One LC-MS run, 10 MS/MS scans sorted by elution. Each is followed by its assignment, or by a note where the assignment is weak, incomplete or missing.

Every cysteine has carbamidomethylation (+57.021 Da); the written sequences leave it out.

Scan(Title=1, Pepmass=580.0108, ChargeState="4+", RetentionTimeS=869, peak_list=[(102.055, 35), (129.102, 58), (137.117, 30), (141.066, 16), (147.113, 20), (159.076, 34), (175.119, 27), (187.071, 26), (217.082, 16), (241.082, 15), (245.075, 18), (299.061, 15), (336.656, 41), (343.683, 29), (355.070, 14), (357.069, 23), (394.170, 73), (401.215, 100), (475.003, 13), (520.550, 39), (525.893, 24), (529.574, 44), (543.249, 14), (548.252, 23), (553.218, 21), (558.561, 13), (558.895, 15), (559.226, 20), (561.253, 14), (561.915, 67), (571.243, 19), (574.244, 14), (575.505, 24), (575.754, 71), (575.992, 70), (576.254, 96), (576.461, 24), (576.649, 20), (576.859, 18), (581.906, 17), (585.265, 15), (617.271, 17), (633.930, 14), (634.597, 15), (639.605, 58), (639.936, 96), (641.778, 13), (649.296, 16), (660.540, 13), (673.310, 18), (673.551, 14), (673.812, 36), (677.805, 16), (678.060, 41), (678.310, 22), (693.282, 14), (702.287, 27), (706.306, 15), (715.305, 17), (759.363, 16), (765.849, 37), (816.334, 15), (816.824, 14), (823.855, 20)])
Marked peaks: 102.055 = a1, 175.119 = y1, 336.656 = b5 2+, 394.170 = b6 2+, 401.215 = y3, 558.561 = b13 3+, 558.895 = b13 3+ isotope, 559.226 = b13 3+ 2nd isotope, 575.505 = p-H2O 4+, 575.754 = p-NH3 4+, 639.605 = b15 3+, 639.936 = b15 3+ isotope, 759.363 = y6, 765.849 = y12 2+
Candidate sequences:
  ERDRDN[Deamidated]QDREENDKDPER	0.65
  ERDRDNQDREENDKDPER at M+1	0.20
Either deamidation, or the instrument picked a heavier isotope.

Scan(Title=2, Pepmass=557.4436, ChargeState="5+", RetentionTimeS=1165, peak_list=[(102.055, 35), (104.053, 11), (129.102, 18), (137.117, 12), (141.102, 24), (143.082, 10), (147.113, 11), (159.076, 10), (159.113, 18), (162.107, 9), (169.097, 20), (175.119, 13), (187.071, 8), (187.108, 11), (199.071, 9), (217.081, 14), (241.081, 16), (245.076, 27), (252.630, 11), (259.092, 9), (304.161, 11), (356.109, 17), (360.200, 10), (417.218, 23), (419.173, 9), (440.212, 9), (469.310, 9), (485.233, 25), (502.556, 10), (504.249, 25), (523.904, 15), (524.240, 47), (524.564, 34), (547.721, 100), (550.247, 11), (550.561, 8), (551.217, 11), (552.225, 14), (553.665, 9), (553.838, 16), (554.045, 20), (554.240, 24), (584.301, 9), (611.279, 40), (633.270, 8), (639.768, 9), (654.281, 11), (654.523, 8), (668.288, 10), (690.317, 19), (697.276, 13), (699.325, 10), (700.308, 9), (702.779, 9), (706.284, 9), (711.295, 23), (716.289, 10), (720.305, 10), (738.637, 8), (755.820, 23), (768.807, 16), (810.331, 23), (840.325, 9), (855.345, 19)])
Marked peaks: 102.055 = imm(E), 141.102 = a2, 169.097 = b2, 175.119 = y1, 252.630 = y5 2+, 360.200 = y3, 417.218 = y4, 502.556 = y14 3+, 504.249 = y5, 553.838 = p-NH3 5+, 654.281 = y19 3+, 668.288 = b7-NH3, 690.317 = y7, 716.289 = b15-H2O 2+
Candidate sequences:
  PASVSENHDAGPDGDKRDEDGESGGQR at M+1	0.50
  PASVSEN[Deamidated]HDAGPDGDKRDEDGESGGQR	0.40
Either deamidation, or the instrument picked a heavier isotope.

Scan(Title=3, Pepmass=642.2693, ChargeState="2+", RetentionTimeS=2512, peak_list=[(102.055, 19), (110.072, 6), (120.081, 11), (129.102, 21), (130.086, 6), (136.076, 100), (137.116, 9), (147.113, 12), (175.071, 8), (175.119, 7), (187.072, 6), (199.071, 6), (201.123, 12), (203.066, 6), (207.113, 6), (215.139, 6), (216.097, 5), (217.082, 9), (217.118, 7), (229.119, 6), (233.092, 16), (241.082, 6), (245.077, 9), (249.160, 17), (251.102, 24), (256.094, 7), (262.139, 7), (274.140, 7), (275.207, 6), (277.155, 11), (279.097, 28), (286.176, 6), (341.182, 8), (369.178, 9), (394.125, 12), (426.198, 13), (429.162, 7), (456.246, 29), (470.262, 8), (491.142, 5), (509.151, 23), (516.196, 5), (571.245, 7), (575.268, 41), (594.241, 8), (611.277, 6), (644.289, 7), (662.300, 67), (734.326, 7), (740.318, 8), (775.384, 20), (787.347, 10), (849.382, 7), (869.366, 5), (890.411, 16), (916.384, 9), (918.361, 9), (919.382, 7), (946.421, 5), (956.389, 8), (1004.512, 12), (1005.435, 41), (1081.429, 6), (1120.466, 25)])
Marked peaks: 102.055 = imm(E), 129.102 = y1-H2O, 130.086 = y1-NH3, 136.076 = imm(Y), 147.113 = y1, 199.071 = int(SE-H2O), 201.123 = int(IS), 217.082 = int(SE), 229.119 = int(DI), 245.077 = int(ED), 251.102 = a2, 262.139 = y2, 279.097 = b2, 394.125 = b3, 429.162 = int(PSED), 491.142 = b4-H2O, 509.151 = b4, 575.268 = y5, 644.289 = y6-H2O, 662.300 = y6, 775.384 = y7, 890.411 = y8, 1005.435 = y9, 1120.466 = y10
Candidate sequences:
  YDDDISPSEDK	0.99
Calculated monoisotopic mass: 1282.5201 Da; Mass error: +3.1 ppm; Residues the ladder does not order: P7-E9

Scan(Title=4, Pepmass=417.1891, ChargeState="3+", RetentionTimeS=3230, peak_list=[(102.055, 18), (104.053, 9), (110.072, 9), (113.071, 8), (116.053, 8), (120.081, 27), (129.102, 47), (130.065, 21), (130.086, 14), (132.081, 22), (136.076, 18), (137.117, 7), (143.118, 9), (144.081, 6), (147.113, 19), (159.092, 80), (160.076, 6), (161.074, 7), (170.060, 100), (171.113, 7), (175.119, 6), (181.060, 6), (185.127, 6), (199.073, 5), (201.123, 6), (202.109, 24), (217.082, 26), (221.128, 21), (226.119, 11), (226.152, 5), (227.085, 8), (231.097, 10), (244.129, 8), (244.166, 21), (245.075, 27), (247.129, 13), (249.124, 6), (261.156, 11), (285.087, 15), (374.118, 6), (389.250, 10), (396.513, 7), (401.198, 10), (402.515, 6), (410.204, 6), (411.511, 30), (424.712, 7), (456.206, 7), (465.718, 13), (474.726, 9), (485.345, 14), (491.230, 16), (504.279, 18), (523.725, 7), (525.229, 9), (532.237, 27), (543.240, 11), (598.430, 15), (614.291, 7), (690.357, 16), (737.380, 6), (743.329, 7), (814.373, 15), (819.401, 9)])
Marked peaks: 102.055 = imm(E), 129.102 = y1-H2O, 130.086 = y1-NH3, 147.113 = y1, 159.092 = imm(W), 244.129 = y2-NH3, 261.156 = y2, 374.118 = int(DEE), 389.250 = y3, 401.198 = y6-H2O 2+, 410.204 = y6 2+, 411.511 = p-NH3 3+, 465.718 = y7-H2O 2+, 474.726 = y7 2+, 504.279 = y4, 523.725 = y8-NH3 2+, 532.237 = y8 2+, 690.357 = y5, 819.401 = y6
Candidate sequences:
  WDEEWDKNK	0.99
Calculated monoisotopic mass: 1248.5411 Da; Mass error: +3.5 ppm; Residues the ladder does not order: none

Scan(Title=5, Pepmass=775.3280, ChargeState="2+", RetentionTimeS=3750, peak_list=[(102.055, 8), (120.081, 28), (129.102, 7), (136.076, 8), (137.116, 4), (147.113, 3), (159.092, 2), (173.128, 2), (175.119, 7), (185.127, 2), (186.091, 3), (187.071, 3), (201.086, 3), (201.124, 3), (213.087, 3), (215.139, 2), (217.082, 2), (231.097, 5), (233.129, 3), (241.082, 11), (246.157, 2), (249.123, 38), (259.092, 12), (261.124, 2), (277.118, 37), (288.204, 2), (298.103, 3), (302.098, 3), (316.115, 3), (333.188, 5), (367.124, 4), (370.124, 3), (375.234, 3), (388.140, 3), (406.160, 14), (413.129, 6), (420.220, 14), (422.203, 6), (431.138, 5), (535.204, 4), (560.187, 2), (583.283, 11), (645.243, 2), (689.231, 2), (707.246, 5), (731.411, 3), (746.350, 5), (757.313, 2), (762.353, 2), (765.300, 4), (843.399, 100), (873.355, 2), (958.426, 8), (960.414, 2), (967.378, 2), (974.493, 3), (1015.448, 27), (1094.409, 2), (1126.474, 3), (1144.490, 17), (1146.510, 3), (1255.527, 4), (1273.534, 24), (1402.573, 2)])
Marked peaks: 102.055 = imm(E), 120.081 = imm(F), 136.076 = imm(Y), 175.119 = y1, 187.071 = int(EG), 213.087 = int(N[Deamidated]P), 231.097 = int(EE-CO), 233.129 = int(PY-CO), 241.082 = int(EE-H2O), 246.157 = y2, 249.123 = a2, 259.092 = int(EE), 261.124 = int(PY), 277.118 = b2, 298.103 = int(EEG-H2O), 302.098 = int(EGN[Deamidated]), 316.115 = int(EEG), 333.188 = y3, 406.160 = b3, 420.220 = y4, 422.203 = y7 2+, 431.138 = int(EEGN[Deamidated]), 535.204 = b4, 583.283 = y5, 707.246 = b6, 746.350 = y6, 843.399 = y7, 958.426 = y8, 1015.448 = y9, 1126.474 = y10-H2O, 1144.490 = y10, 1255.527 = y11-H2O, 1273.534 = y11, 1402.573 = y12
Candidate sequences:
  FEEEGN[Deamidated]PYYSSAR	0.99
Calculated monoisotopic mass: 1548.6369 Da; Mass error: +3.0 ppm; Residues the ladder does not order: none

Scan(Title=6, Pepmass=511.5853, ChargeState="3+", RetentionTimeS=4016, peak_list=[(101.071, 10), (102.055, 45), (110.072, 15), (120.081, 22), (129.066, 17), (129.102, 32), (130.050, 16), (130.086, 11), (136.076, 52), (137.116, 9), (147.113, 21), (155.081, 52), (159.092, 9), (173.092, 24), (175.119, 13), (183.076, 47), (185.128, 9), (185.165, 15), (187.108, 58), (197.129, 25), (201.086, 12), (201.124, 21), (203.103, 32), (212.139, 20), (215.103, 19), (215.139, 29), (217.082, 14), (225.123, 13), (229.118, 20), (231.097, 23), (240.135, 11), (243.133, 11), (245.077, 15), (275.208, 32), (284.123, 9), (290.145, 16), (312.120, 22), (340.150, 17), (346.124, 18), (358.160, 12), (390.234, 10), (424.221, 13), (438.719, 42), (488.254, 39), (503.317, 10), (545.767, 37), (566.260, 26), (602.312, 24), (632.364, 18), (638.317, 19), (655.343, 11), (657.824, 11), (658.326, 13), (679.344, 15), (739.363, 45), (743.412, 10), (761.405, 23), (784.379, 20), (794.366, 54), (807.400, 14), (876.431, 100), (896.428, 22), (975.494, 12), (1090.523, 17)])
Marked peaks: 102.055 = a1, 129.102 = y1-H2O, 130.086 = y1-NH3, 147.113 = y1, 173.092 = a2, 183.076 = b2-H2O, 187.108 = y3-NH3 2+, 201.086 = b2, 201.124 = int(LD-CO), 215.103 = int(DV), 215.139 = int(EL-CO), 217.082 = int(N[Deamidated]E-CO), 225.123 = int(EL-H2O), 229.118 = int(LD), 243.133 = int(EL), 245.077 = int(N[Deamidated]E), 275.208 = y2, 312.120 = b3-H2O, 340.150 = int(ELD-H2O), 358.160 = int(ELD), 390.234 = y3, 438.719 = y7 2+, 488.254 = y8 2+, 503.317 = y4, 545.767 = y9 2+, 602.312 = y10 2+, 632.364 = y5, 657.824 = y11-H2O 2+, 658.326 = y11-H2O 2+ isotope, 761.405 = y6, 876.431 = y7, 975.494 = y8, 1090.523 = y9
Candidate sequences:
  EAELDVN[Deamidated]EELDKK	0.99
Calculated monoisotopic mass: 1531.7253 Da; Mass error: +5.7 ppm; Residues the ladder does not order: E1-A2

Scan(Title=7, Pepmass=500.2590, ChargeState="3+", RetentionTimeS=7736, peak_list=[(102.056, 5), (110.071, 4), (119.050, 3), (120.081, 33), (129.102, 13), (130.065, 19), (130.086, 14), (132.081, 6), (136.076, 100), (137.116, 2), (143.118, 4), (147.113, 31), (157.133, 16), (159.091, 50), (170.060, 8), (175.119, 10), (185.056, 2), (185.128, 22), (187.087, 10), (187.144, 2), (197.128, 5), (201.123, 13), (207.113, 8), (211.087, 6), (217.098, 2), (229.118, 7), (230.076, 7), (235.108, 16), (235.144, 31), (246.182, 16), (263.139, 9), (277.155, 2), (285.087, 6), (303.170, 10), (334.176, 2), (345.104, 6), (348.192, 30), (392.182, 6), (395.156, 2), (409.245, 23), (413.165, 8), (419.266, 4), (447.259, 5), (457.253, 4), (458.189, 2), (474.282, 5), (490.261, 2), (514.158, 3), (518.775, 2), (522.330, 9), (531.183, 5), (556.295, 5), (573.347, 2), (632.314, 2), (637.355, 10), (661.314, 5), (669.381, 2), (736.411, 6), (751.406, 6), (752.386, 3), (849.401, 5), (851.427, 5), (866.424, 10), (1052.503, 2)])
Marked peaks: 129.102 = y1-H2O, 130.086 = y1-NH3, 136.076 = imm(Y), 147.113 = y1, 157.133 = a2, 159.091 = imm(W), 185.128 = b2, 201.123 = int(DI-CO), 207.113 = int(AY-CO), 229.118 = int(DI), 230.076 = int(N[Deamidated]N), 235.108 = int(AY), 235.144 = int(YV-CO), 246.182 = y2, 263.139 = int(YV), 277.155 = int(IY), 334.176 = int(AYV), 345.104 = int(N[Deamidated]ND), 348.192 = b3, 392.182 = int(DIY), 409.245 = y3, 419.266 = a4, 447.259 = b4, 458.189 = int(N[Deamidated]NDI), 522.330 = y4, 531.183 = int(WN[Deamidated]ND), 637.355 = y5, 849.401 = y7-NH3, 866.424 = y7, 1052.503 = y8
Candidate sequences:
  LAYVWN[Deamidated]NDIYVK	0.50
  LAYVWNN[Deamidated]DIYVK	0.45
Positional isomers that this scan does not fully resolve.

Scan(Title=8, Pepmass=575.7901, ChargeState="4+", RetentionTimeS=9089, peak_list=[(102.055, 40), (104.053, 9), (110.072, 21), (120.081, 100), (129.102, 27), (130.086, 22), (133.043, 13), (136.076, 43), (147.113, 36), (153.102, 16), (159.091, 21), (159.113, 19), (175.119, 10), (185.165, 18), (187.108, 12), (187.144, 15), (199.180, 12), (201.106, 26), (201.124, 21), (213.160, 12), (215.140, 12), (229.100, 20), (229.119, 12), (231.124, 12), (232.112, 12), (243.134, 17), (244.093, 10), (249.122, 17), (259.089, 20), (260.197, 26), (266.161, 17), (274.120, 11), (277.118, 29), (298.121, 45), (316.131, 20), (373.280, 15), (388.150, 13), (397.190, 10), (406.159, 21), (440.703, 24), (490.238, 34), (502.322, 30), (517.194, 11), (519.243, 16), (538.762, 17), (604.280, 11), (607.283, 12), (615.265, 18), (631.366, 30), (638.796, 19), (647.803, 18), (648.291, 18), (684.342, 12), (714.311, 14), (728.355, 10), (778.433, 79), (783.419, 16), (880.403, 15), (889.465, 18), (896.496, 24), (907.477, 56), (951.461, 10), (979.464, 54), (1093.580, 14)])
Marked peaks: 102.055 = imm(E), 104.053 = imm(M), 110.072 = imm(H), 120.081 = imm(F), 129.102 = y1-H2O, 130.086 = y1-NH3, 133.043 = imm(C(cam)), 147.113 = y1, 159.113 = int(SV-CO), 187.108 = int(SV), 187.144 = y3 2+, 201.106 = int(PM-CO), 201.124 = int(VE-CO), 215.140 = int(EI-CO), 229.100 = int(PM), 229.119 = int(VE), 243.134 = int(EI), 249.122 = int(EF-CO), 260.197 = y2, 266.161 = b2, 274.120 = int(IC), 277.118 = int(EF), 298.121 = int(PMS-H2O), 316.131 = int(PMS), 373.280 = y3, 388.150 = int(EFE-H2O), 406.159 = int(EFE), 440.703 = b7 2+, 490.238 = b8 2+, 502.322 = y4, 519.243 = int(FEEL), 538.762 = b9 2+, 604.280 = b10 2+, 607.283 = b5, 631.366 = y5, 638.796 = b11-H2O 2+, 647.803 = b11 2+, 714.311 = int(PN[Deamidated]EICV), 778.433 = y6, 880.403 = b7, 889.465 = y7-H2O, 907.477 = y7, 979.464 = b8, 1093.580 = y9
Candidate sequences:
  KHPN[Deamidated]EICVPMSVEFEELLK	0.99
Calculated monoisotopic mass: 2299.1228 Da; Mass error: +3.7 ppm; Residues the ladder does not order: K1-H2, P3-E5, I6-C7

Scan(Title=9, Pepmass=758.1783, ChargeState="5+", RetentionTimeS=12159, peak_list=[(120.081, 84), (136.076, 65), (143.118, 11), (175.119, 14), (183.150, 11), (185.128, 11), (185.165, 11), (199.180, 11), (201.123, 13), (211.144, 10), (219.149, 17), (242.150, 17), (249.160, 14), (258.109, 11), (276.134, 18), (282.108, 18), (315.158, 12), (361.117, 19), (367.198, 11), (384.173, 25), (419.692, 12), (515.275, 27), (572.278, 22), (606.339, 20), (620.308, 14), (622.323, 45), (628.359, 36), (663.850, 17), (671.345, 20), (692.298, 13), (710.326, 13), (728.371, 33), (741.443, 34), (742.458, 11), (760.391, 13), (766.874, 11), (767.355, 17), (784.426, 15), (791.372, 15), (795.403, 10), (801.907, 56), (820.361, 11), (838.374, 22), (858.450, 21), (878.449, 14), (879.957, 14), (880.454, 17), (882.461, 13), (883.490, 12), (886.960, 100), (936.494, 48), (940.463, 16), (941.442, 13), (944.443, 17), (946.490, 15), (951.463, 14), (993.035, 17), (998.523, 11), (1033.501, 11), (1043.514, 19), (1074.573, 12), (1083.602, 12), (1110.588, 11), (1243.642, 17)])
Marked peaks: 120.081 = imm(F), 136.076 = imm(Y), 175.119 = y1, 185.128 = int(AL), 242.150 = int(LQ), 258.109 = int(QE), 276.134 = b2, 361.117 = int(EAC), 606.339 = y10 2+, 620.308 = b6, 663.850 = y11 2+, 728.371 = y12 2+, 801.907 = y13 2+, 858.450 = y14 2+, 878.449 = y15-NH3 2+, 883.490 = y7, 886.960 = y15 2+, 936.494 = y16 2+, 951.463 = y24 3+, 993.035 = y17 2+, 1074.573 = y18 2+
Candidate sequences:
  FQSSAVMALQEACESYLVGLFEDTNLCVIHAKR	0.90
Calculated monoisotopic mass: 3785.8215 Da; Mass error: +8.9 ppm; Residues the ladder does not order: F1-Q2, S3-V6, M7-L9, Q10-S15, T24-L26, C27-K32

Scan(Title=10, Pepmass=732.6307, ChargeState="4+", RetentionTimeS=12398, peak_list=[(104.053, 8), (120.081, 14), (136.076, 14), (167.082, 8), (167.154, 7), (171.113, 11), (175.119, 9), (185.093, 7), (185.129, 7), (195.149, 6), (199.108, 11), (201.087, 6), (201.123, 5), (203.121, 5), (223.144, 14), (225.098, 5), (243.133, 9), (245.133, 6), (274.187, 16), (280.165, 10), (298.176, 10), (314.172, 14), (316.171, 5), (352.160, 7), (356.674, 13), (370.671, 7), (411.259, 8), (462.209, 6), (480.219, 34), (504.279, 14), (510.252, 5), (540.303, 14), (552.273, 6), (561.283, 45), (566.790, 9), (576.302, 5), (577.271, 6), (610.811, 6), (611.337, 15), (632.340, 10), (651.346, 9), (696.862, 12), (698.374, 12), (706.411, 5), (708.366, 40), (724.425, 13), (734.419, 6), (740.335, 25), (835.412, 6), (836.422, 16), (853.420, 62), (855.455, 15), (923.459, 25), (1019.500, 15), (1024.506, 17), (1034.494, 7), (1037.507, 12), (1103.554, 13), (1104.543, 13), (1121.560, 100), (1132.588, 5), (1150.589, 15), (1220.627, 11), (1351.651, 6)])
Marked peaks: 104.053 = imm(M), 120.081 = imm(F), 136.076 = imm(Y), 167.082 = int(PS-H2O), 171.113 = int(PT-CO), 175.119 = y1, 185.093 = int(PS), 185.129 = int(AL), 199.108 = int(PT), 201.087 = int(EA), 201.123 = int(SI), 225.098 = a2, 243.133 = int(LE), 245.133 = int(LM), 274.187 = y2, 280.165 = int(IPS-H2O), 298.176 = int(IPS), 314.172 = int(LEA), 316.171 = int(ALM), 352.160 = b3, 370.671 = b6 2+, 411.259 = int(IPSI), 462.209 = b4-H2O, 480.219 = b4, 504.279 = y4, 510.252 = b9-H2O 2+, 540.303 = int(PSILE), 552.273 = y10-H2O 2+, 561.283 = y10 2+, 566.790 = b10-H2O 2+, 577.271 = b5, 610.811 = y11 2+, 611.337 = int(PSILEA), 632.340 = b11 2+, 651.346 = y5, 696.862 = b12 2+, 708.366 = y6, 740.335 = b6, 835.412 = b7-H2O, 836.422 = y7, 853.420 = b7, 923.459 = y8, 1019.500 = b9-H2O, 1024.506 = y9, 1037.507 = b9, 1103.554 = y10-H2O, 1121.560 = y10, 1132.588 = b10-H2O, 1150.589 = b10, 1220.627 = y11
Candidate sequences:
  N[Deamidated]HVQPYIPSILEALMVPTSQGFTEVR	0.95
Calculated monoisotopic mass: 2926.4899 Da; Mass error: +1.3 ppm; Residues the ladder does not order: N1-V3, P8-S9, A13-M15, T23-E24

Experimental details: Organism(s): Homo sapiens. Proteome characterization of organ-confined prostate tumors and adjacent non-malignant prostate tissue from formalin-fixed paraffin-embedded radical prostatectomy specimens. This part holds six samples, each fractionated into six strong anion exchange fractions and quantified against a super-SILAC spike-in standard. Recorded for this sample: material: prostate tissue, FFPE radical prostatectomy; extract: whole cell protein extract, FASP digest; method: super-SILAC spike-in, SAX fractionation, Q Exactive. The proteins had been digested by trypsin. Fragmentation was done with HCD.